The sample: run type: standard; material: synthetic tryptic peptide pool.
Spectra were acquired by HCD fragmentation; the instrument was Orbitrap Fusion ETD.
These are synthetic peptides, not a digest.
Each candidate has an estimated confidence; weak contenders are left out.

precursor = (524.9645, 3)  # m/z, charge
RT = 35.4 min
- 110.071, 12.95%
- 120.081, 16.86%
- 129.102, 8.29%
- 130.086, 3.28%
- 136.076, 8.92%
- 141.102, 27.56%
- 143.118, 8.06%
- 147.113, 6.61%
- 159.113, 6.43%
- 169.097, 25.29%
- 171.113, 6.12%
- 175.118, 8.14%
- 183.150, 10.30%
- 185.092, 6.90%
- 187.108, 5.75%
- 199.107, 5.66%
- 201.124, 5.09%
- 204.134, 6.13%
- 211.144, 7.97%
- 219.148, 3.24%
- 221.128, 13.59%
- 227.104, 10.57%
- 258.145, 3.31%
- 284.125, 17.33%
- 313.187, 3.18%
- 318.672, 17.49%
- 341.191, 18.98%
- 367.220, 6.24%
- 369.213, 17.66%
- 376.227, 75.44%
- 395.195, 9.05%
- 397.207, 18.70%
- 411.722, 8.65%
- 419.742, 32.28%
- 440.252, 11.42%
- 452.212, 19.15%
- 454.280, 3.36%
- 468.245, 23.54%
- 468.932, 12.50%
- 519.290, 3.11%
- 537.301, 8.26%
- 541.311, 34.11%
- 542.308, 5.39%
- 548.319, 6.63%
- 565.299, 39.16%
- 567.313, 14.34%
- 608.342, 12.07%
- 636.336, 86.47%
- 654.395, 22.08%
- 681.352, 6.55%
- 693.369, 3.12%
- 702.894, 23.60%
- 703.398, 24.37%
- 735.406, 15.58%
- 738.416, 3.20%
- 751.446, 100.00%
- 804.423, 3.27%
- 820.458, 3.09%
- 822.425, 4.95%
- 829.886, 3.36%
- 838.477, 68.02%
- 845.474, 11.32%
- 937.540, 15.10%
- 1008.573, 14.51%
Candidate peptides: {"PAPEGIAVSPLSLHGK": "very strong, 99%"}
PTMs: none | Molecular formula: C71H117N19O21 | Calculated mass: 1571.8671 Da | Mass error: +2.9 ppm | Explained intensity: 87% | Bonds covered: 14 of 15 | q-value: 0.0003 | Precursor neutral mass: 1571.872 Da | Order not fixed by the main ion series: P3-E4
Ion assignments: 751.446 is y7, 636.336 is b7, 376.227 is y7++, 838.477 is y8, 565.299 is b6, 541.311 is y5, 419.742 is y8++, 141.102 is a2, 169.097 is b2, 703.398 is y14++ isotope, 702.894 is y14++, 468.245 is internal PEGIA, 654.395 is y6, 452.212 is b5, 341.191 is y3, 397.207 is internal PEGI, 284.125 is internal PEG, 735.406 is b8, 937.540 is y9, 1008.573 is y10, 567.313 is internal PEGIAV, 110.071 is imm(H), 468.932 is y14+++, 608.342 is a7, 227.104 is internal PE, 183.150 is internal PL-CO, 395.195 is b4, 129.102 is y1-H2O, 537.301 is a6, 143.118 is internal GI-CO, 211.144 is internal PL, 185.092 is internal SP, 548.319 is internal PLSLH, 147.113 is y1, 367.220 is y7-H2O++, 204.134 is y2, 171.113 is internal GI, 187.108 is y2-NH3, 199.107 is internal PE-CO, 542.308 is y5 isotope, 201.124 is internal LS, 822.425 is b9, 454.280 is y4, 258.145 is internal AVS, 130.086 is y1-NH3, 804.423 is b9-H2O, 738.416 is y15++, 519.290 is p-NH3+++, 820.458 is y8-H2O